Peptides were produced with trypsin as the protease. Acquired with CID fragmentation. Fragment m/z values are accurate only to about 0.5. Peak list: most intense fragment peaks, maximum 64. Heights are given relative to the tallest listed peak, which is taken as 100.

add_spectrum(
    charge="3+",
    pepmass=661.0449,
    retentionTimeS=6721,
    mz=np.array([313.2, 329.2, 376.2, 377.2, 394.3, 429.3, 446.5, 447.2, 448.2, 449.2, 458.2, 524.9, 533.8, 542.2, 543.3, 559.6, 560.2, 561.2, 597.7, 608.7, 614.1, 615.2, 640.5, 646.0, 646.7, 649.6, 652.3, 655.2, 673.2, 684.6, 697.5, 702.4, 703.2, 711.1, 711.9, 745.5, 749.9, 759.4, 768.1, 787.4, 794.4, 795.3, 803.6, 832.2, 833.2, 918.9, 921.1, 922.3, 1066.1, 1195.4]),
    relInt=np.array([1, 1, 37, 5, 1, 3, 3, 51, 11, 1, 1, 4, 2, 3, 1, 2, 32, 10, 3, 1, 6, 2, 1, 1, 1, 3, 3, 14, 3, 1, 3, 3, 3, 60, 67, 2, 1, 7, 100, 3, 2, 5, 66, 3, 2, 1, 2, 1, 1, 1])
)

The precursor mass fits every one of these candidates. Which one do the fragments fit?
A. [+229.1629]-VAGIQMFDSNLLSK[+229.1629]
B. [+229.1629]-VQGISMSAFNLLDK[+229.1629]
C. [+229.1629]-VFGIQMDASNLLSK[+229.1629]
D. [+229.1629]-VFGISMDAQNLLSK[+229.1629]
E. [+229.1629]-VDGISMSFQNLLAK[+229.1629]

E, peptide [+229.1629]-VDGISMSFQNLLAK[+229.1629].

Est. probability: 0.99
Ion assignments: 376.2 y1, 447.2 y2, 560.2 y3, 787.4 y5, 614.1 b4, 832.2 b6, 597.7 b9++, 711.9 b11++, 768.1 b12++, 803.6 b13++, 542.2 y3-H2O, 702.4 b11-H2O++, 794.4 b13-H2O++, 377.2 y1 isotope, 448.2 y2 isotope, 543.3 y3-H2O isotope, 561.2 y3 isotope, 615.2 b4 isotope, 833.2 b6 isotope